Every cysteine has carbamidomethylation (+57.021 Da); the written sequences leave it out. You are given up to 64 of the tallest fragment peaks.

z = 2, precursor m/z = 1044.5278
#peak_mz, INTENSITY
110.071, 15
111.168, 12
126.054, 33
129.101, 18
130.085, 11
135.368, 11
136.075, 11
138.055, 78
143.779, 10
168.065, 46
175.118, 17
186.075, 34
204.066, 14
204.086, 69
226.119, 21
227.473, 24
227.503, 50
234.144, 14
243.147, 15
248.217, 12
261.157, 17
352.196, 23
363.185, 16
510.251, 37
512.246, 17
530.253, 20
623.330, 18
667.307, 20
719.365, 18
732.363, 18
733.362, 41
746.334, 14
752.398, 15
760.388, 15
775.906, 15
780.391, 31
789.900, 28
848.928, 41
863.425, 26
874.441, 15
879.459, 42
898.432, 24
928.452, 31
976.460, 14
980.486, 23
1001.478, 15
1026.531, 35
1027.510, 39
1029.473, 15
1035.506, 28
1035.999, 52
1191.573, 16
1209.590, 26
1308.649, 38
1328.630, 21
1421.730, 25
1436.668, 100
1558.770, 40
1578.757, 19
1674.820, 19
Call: TANKDHLVTAYNHLFESK
Match confidence: near certain, 99%
PTMs: none; Formula: C93H142N26O29; Theoretical neutral mass: 2087.0436 Da; Matched intensity: 42%; Bonds covered: 10 of 17; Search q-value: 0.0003; Neutral mass: 2087.041 Da; Order not fixed by the main ion series: T1-D5, T9-Y11, S17-K18
Interpreted peaks: 110.07 -> immonium H; 129.10 -> y1-H2O; 130.09 -> y1-NH3; 136.08 -> immonium Y; 234.14 -> y2; 363.19 -> y3; 510.25 -> y4; 512.25 -> b5-H2O; 530.25 -> b5; 623.33 -> y5; 667.31 -> b6; 733.36 -> b13^2; 752.40 -> a7; 760.39 -> y6; 780.39 -> b7; 789.90 -> b14^2; 863.43 -> b15^2; 874.44 -> y7; 879.46 -> b8; 1035.51 -> precursor-H2O^2; 1036.00 -> precursor-NH3^2; 1191.57 -> y10-H2O; 1209.59 -> y10; 1308.65 -> y11; 1328.63 -> b12; 1421.73 -> y12; 1558.77 -> y13

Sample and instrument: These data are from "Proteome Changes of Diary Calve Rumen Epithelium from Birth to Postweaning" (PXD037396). In terms of species, the sample is from Bos taurus. The peptides result from digestion with trypsin. Which instrument and fragmentation? Q Exactive HF and HCD.